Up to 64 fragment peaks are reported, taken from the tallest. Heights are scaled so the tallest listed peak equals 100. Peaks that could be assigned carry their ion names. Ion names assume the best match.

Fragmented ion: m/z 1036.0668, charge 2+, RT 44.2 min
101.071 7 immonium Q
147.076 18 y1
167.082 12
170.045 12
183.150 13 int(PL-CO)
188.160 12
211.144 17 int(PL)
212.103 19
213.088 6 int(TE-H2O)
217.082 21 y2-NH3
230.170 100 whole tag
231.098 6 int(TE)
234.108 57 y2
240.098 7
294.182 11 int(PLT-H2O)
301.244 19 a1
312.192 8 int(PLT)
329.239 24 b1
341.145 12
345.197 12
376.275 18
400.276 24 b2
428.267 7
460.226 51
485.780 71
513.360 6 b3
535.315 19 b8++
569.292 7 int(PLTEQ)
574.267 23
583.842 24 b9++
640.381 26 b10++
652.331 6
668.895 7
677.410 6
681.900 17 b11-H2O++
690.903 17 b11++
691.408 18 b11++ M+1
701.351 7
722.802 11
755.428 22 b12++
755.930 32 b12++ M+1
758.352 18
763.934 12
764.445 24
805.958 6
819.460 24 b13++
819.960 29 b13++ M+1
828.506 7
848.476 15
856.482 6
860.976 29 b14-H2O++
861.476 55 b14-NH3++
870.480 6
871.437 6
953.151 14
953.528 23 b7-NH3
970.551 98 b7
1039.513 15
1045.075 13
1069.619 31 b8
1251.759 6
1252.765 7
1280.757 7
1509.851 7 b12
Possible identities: {"(tmt)-VALRGEDVPLTEQTVSQ": "very high, 99%"}
Modified residues: a TMT 6/10/11-plex tag on the N-terminus | Matched intensity: 64% | Bond coverage: 12 of 16 | Source protein: Coatomer subunit zeta-1 (Copz1, P61924) | Protein positions: 146-162 | Stretches of unproven order: R4-D7, T14-V15

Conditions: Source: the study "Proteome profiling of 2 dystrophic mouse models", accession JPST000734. The sample originates from Mus musculus. Sample details: strain: C57BL/6 background; material: tibialis anterior muscle; health: mixed: healthy and Duchenne muscular dystrophy models; time: 80 weeks of age; multiplexed genotypes: wild type, mdx, mdx52 (3 mice each); fraction: IEF fraction 22. Cleavage enzyme: trypsin. Mass spectrometer: Q Exactive. Fragmentation method: HCD.